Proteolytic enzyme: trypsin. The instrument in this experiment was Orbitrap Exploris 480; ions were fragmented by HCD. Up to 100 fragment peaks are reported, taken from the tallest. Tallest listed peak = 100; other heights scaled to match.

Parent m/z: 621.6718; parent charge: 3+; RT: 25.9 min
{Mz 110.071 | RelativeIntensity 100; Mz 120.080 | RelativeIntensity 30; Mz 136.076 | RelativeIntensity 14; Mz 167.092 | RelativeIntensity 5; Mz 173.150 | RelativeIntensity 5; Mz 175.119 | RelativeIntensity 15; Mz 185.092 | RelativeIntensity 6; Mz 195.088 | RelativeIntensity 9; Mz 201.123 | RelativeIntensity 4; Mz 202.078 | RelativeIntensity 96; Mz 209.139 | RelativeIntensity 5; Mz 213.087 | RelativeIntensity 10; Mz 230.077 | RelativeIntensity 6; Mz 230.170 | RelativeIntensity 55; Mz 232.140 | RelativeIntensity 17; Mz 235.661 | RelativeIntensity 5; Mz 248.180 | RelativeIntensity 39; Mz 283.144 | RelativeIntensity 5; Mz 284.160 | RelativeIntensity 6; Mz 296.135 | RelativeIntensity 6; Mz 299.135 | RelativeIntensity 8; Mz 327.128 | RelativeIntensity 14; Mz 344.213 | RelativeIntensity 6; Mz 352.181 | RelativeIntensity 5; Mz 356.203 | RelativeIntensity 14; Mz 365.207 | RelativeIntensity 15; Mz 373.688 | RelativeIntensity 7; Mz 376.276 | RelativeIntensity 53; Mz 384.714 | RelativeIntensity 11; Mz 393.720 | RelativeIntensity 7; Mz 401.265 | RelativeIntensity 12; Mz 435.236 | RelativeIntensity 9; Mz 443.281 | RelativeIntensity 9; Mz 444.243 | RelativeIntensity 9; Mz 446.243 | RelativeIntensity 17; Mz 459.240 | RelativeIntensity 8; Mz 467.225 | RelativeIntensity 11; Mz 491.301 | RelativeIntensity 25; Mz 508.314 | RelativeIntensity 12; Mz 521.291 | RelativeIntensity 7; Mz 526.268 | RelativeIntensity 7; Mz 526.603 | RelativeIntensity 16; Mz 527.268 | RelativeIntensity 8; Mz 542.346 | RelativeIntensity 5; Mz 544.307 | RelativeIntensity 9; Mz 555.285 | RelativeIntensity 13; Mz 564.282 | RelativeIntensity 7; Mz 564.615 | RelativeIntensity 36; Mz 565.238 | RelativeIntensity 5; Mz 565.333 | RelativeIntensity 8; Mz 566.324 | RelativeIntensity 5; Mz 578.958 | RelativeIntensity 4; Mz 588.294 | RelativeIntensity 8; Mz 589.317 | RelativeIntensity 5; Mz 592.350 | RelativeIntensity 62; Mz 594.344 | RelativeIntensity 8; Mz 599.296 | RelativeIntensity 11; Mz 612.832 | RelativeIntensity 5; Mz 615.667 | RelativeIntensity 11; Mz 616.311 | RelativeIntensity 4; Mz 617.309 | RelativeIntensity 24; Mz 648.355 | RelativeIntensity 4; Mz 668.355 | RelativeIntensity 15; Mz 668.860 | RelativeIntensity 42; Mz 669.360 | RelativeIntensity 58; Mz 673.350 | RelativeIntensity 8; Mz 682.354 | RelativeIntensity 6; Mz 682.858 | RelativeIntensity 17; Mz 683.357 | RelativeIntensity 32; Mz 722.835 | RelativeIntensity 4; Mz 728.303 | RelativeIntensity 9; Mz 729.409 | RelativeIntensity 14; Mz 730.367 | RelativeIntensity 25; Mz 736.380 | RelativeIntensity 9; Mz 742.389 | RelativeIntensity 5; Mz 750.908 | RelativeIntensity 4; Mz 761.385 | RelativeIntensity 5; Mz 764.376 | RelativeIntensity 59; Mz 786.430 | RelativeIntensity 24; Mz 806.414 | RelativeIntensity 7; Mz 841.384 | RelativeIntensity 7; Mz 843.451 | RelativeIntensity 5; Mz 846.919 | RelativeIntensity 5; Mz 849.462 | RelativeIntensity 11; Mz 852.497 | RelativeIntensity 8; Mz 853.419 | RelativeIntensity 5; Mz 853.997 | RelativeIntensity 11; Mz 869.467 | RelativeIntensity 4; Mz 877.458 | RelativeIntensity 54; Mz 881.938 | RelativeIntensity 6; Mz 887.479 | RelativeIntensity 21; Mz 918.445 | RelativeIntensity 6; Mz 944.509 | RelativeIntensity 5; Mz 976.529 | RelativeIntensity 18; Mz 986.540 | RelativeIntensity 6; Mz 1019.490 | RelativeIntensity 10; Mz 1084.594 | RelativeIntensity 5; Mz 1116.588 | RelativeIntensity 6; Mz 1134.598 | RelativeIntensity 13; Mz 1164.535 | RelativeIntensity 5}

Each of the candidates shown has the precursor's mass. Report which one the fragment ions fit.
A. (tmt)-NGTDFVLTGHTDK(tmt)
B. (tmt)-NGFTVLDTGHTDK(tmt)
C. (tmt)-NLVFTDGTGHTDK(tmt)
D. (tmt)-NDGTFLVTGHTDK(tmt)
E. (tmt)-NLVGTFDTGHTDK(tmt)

D, peptide (tmt)-NDGTFLVTGHTDK(tmt). Matched ions (b and y): 14 for A, 12 for B, 13 for C, 17 for D and 12 for E.

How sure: 0.99
Peak labels:
m/z 110.071: immonium H
m/z 120.080: immonium F
m/z 167.092: int. GH-CO
m/z 195.088: int. GH
m/z 201.123: int. VT
m/z 230.170: intact tag
m/z 296.135: int. TGH
m/z 344.213: b1
m/z 356.203: y4-H2O++
m/z 365.207: y4++
m/z 376.276: y1
m/z 384.714: y5-H2O++
m/z 393.720: y5++
m/z 435.236: y6-H2O++
m/z 444.243: y6++
m/z 459.240: b2
m/z 491.301: y2
m/z 589.317: a4
m/z 592.350: y3
m/z 599.296: b4-H2O
m/z 615.667: precursor-H2O+++
m/z 617.309: b4
m/z 729.409: y4
m/z 736.380: a5
m/z 764.376: b5
m/z 786.430: y5
m/z 849.462: a6
m/z 869.467: y6-H2O
m/z 877.458: b6
m/z 887.479: y6
m/z 976.529: b7
m/z 986.540: y7
m/z 1116.588: b9-H2O
m/z 1134.598: b9